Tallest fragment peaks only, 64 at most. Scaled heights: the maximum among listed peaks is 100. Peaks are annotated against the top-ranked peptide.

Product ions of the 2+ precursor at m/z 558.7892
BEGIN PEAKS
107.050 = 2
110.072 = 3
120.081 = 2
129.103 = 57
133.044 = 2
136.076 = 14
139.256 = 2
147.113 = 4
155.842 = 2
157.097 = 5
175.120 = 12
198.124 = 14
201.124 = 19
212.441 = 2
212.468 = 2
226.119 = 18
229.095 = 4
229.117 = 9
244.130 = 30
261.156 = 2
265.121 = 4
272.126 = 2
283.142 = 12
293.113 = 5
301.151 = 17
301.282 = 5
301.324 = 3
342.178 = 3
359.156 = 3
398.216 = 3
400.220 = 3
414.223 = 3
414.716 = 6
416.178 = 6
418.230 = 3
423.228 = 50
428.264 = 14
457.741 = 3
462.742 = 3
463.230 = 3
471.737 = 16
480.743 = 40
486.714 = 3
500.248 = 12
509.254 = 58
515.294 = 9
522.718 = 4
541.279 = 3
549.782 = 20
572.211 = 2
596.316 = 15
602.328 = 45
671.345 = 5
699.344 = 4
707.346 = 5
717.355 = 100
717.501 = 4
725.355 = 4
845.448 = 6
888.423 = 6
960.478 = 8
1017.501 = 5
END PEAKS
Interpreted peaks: y1 = 175.120 | y4 = 428.264 | y5 = 515.294 | y6 = 602.328 | y7 = 717.355 | y8 = 845.448 | y8^2 = 423.228 | y9 = 960.478 | y9^2 = 480.743 | y10 = 1017.501 | y10^2 = 509.254 | b2 = 157.097 | b3 = 272.126 | b4 = 400.220 | b10^2 = 471.737 | y7-H2O = 699.344 | y8-H2O^2 = 414.223 | y8-NH3^2 = 414.716 | y10-H2O^2 = 500.248 | a2 = 129.103 | a3 = 244.130 | precursor-H2O^2 = 549.782 | GDK internal = 301.151 | DKD internal = 359.156 | GDKD internal = 416.178
First choice: VGDKDSSPGVR
Confidence in the match: 0.99
Could also be: none close
Theoretical neutral mass: 1115.5571 Da | Mass error: +6.0 ppm | Intensity explained: 73% | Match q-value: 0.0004 | Protein: Aggrecan core protein (ACAN, P16112) | Protein positions: 546-556

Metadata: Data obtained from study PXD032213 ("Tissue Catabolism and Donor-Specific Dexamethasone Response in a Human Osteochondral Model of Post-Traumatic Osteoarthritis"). This one is from Homo sapiens. The digesting enzyme was trypsin. Instrument and fragmentation method: Q Exactive HF-X, HCD.